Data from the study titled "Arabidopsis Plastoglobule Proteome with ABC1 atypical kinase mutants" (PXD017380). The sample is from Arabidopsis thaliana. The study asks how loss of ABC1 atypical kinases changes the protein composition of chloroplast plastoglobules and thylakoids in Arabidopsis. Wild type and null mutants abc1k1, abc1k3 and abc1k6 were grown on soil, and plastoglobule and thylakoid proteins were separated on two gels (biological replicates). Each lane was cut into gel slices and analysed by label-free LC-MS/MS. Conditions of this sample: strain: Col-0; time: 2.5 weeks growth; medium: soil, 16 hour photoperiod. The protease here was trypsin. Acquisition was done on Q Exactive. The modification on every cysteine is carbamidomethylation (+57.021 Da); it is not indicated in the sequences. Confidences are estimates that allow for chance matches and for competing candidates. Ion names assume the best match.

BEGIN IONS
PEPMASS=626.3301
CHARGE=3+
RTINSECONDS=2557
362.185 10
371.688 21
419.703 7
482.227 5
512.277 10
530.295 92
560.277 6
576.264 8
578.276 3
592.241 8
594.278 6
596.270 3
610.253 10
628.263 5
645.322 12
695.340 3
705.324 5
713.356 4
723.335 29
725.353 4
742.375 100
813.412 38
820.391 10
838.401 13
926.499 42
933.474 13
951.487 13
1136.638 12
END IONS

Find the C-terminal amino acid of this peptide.
K, that is, lysine.

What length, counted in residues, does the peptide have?
17 residues in total.

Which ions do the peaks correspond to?
530.295 is y5 | 645.322 is y6 | 742.375 is y7 | 371.688 is y7(2+) | 813.412 is y8 | 926.499 is y9 | 1136.638 is y11 | 594.278 is b5 | 838.401 is b7 | 951.487 is b8 | 725.353 is y7-NH3 | 576.264 is b5-H2O | 723.335 is b6-H2O | 820.391 is b7-H2O | 933.474 is b8-H2O | 482.227 is int PDPAT | 596.270 is int PDPATN

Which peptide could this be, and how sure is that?
YSEITFPILAPDPATNK
Confidence: 99%

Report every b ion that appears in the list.
b5, b7 and b8.